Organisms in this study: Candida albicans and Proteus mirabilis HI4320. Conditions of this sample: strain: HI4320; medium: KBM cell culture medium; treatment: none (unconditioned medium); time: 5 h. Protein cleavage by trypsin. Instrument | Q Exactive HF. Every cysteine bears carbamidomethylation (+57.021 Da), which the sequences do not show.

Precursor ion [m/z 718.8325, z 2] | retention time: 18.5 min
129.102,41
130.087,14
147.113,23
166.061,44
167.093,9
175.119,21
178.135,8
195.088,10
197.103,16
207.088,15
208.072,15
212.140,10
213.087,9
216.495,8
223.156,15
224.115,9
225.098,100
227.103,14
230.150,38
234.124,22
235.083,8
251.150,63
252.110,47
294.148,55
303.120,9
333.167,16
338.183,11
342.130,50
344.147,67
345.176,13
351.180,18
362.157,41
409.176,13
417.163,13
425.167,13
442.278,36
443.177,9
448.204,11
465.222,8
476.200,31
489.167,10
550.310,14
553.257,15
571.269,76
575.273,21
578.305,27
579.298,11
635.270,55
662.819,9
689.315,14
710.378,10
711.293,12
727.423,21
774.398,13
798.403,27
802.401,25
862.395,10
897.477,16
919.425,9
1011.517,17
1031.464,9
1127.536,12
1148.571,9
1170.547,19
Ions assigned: y1-H2O (129.102), y1-NH3 (130.087), y1 (147.113), a2 (197.103), b2-H2O (207.088), b2 (225.098), y2-CH4SO (230.150), y2 (294.148), int PED (342.130), b3-H2O (344.147), y3-CH4SO (345.176), int HNV (351.180), b3 (362.157), y3 (409.176), a4 (448.204), b4 (476.200), int PEDM(ox) (489.167), y5-CH4SO (571.269), b5 (575.273), y5 (635.270), b7 (689.315), a8 (774.398), y8-CH4SO (798.403), b8 (802.401), y8 (862.395), y10-CH4SO (1011.517), y11-CH4SO (1148.571)
Interpretation: SHHNVGGLPEDM(ox)K
Conf.: very strong
Alternative assignments: n/a
PTMs: oxidation on M12 | Elemental formula: C59H93N19O21S | Theoretical neutral mass: 1435.6514 Da | Precursor error: -0.7 ppm | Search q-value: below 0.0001 | Measured neutral mass: 1435.650 Da | Order taken from the database: S1-H2, P9-E10
Likely co-fragmented peptide: IHSEEDERPIGR [z=2] - y1 (175.119), b2 (251.150), b3 (338.183), y4 (442.278), b6 (711.293), y6 (727.423)